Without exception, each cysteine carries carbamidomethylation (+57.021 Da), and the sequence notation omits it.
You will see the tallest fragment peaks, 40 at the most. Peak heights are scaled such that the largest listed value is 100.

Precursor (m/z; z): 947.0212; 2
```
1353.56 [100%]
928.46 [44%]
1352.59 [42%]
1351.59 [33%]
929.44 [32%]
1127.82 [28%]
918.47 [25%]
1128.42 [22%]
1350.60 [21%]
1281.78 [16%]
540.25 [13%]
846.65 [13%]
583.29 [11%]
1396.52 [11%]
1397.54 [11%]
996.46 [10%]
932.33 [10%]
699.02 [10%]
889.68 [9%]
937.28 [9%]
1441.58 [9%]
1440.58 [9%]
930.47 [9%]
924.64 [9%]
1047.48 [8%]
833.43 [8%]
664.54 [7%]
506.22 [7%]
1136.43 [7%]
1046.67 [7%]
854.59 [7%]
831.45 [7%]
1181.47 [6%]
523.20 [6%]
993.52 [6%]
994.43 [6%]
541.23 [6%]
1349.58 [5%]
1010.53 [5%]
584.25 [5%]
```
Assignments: 523.20 [b5-NH3], 540.25 [b5], 541.23 [b5 13C], 993.52 [b9-NH3], 996.46 [y7], 1010.53 [b9], 1353.56 [y10]
Peptide call: LANQIPFIIQYFM(+15.99)LR(+10.01)
Confidence: 30%
Other possibilities: nothing close
Neutral mass: 1892.028 Da

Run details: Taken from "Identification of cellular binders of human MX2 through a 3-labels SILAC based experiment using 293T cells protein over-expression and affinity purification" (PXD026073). The specimen is from Homo sapiens. SILAC-labelled 293T cells transfected with tagged constructs; streptavidin affinity purification; pooled samples on SDS-PAGE, in-gel trypsin digestion; nanoLC C18 reversed phase, Orbitrap Velos Pro, data-dependent Top20 CID. Sample details: strain: 293T; material: cell lysate; extract: streptavidin affinity purification. Digestion of the proteins employed trypsin. Spectrometer: LTQ Orbitrap Velos. Expect fragment mass errors of up to 0.5 m/z.